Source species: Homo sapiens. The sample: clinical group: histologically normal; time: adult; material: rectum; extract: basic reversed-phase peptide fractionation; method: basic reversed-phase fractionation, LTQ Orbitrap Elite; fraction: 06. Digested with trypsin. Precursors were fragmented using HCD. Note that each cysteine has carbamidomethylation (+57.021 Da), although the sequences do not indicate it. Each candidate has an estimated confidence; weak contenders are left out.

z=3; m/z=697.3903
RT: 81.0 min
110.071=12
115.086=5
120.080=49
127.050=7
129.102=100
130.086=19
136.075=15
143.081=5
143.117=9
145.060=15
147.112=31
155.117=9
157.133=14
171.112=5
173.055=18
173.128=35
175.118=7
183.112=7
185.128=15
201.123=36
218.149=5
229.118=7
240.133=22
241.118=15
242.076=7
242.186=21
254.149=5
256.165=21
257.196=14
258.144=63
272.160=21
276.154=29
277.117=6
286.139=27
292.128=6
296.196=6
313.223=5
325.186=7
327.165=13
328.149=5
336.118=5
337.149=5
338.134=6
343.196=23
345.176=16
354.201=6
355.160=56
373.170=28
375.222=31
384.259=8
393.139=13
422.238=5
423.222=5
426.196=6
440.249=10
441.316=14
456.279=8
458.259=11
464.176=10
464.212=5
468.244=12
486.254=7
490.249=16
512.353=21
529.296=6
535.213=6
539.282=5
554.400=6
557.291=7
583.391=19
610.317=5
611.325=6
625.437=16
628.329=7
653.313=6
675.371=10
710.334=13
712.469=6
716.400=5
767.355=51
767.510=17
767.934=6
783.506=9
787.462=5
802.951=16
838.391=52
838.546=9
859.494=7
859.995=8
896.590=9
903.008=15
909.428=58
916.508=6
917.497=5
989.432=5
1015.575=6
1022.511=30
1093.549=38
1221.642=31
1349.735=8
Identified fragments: 147.11: y1 +K | 276.15: y2 +E | 375.22: y3 +V | 490.25: y4 +D | 653.31: y5 +Y | 710.33: y6 +G | 767.36: y7 +G | 838.39: y8 +A | 909.43: y9 +A | 1022.51: y10 +L | 1093.55: y11 +A | 1221.64: y12 +K | 611.33: y12^2+ | 1349.74: y13 +K | 675.37: y13^2+ | 802.95: y16^2+ +AAL | 859.49: y17^2+ +L | 903.01: y18^2+ +S | 173.06: b2 +N(deam)G | 286.14: b3 +L | 373.17: b4 +S | 486.25: b5 +L | 557.29: b6 +A | 628.33: b7 +A | 129.10: y1-18 | 130.09: y1-17 | 355.16: b4-18 | 468.24: b5-18 | 539.28: b6-18 | 610.32: b7-18 | 145.06: a2 | 258.14: a3 | 345.18: a4 | 458.26: a5 | 529.30: a6 | 115.09: int AA-28 | 143.08: int AA | 143.12: int GL-28 | 157.13: int LA-28 | 171.11: int GL | 173.13: int LS-28 | 183.11: int LS-18 | 185.13: int LA | 201.12: int LS | 229.12: int VE | 242.19: int LK | 254.15: int SLA-18 | 256.17: int LAA | 257.20: int KK | 272.16: int SLA | 313.22: int ALK | 336.12: int GYD | 343.20: int SLAA | 384.26: int AALK | 393.14: int GGYD | 441.32: int ALKK | 136.08: Imm-Y | 860.00: y17^2+ M+1
Top candidate: N(deam)GLSLAALKKALAAGGYDVEK [99%]
Modified residues: deamidation on N1 | Elemental formula: C93H156N24O30 | Theoretical neutral mass: 2089.1419 Da | Protein match: Histone H1.5 (H1-5, P16401) | Position in protein: 58-78 | Species: Homo sapiens | Observed mass: 2089.149 Da